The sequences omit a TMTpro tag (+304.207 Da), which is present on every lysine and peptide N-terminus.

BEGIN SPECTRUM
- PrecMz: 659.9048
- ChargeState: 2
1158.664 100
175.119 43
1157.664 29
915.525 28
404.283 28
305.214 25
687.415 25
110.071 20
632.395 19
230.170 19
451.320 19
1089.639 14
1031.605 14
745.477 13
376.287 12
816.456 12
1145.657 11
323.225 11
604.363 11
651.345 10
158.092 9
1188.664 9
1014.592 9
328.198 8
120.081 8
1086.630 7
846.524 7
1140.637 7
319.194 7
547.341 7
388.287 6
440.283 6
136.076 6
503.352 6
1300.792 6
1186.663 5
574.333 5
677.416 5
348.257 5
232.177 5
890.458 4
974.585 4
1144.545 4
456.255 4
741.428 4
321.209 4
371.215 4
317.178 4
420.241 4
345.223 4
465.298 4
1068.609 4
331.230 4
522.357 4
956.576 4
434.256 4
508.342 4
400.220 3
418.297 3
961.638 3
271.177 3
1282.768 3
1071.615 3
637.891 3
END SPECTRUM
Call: VVELTQGLR
Reliability: 99%
Other possibilities: n/a
Elemental formula: C52[13C]7H104N14[15N]2O17 | Mass error: +0.7 ppm | Backbone bonds with an ion: 8 of 8 | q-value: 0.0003 | Source protein: C-type lectin domain family 11 member A (Clec11a, O88200) | Species: Mus musculus
Assignments: y1-NH3 = 158.092; y1 = 175.119; y2-NH3 = 271.177; cleaved tag = 305.214; y3-NH3 = 328.198; y3 = 345.223; a1 = 376.287; y7-NH3++ = 400.220; b1 = 404.283; y4-NH3 = 456.255; b2 = 503.352; y5 = 574.333; b3 = 632.395; y6 = 687.415; b4 = 745.477; y7 = 816.456; b5 = 846.524; y8 = 915.525; b6-H2O = 956.576; b6 = 974.585; b7 = 1031.605

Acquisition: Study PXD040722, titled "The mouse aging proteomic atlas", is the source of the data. Sample: Mus musculus. Experimental condition: strain: C57BL/6J; genotype: wild type; mixed in run: ages 6, 15, 24 and 30 months. Digested with trypsin. Instrument used: Orbitrap Fusion Lumos.